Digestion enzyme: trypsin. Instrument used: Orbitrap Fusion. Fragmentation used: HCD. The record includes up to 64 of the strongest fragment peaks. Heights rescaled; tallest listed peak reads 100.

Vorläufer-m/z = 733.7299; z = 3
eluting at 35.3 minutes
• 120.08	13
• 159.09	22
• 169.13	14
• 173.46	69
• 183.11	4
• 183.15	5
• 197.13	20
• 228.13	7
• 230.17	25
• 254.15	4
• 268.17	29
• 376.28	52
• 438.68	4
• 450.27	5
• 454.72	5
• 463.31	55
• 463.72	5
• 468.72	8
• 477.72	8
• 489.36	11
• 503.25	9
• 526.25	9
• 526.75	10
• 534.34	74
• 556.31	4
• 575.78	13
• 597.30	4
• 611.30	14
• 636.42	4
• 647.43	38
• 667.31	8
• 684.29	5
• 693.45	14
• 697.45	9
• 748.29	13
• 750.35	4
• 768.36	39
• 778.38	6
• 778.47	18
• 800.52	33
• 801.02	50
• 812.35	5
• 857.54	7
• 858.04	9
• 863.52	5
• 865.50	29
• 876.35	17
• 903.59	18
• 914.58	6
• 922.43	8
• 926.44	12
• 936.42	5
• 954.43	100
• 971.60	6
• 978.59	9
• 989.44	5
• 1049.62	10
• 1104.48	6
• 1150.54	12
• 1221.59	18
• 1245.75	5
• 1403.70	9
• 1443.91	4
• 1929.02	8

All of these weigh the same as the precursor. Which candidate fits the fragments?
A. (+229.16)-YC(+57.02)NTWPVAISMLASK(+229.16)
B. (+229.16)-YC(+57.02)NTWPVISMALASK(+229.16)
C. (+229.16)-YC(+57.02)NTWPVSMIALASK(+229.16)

The answer is A, (+229.16)-YC(+57.02)NTWPVAISMLASK(+229.16).

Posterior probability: 0.99
Peaks accounted for: 954.43 b5 | 534.34 y3 | 463.31 y2 | 376.28 y1 | 768.36 b4 | 647.43 y4 | 268.17 PVA internal | 865.50 y6 | 230.17 cleaved tag | 159.09 Imm-W | 197.13 PV internal | 1221.59 b8 | 778.47 y5 | 169.13 PV-CO internal | 926.44 a5 | 1049.62 y8 | 1403.70 b10-H2O | 978.59 y7 | 667.31 b3 | 936.42 b5-H2O | 1245.75 y10 | 750.35 b4-H2O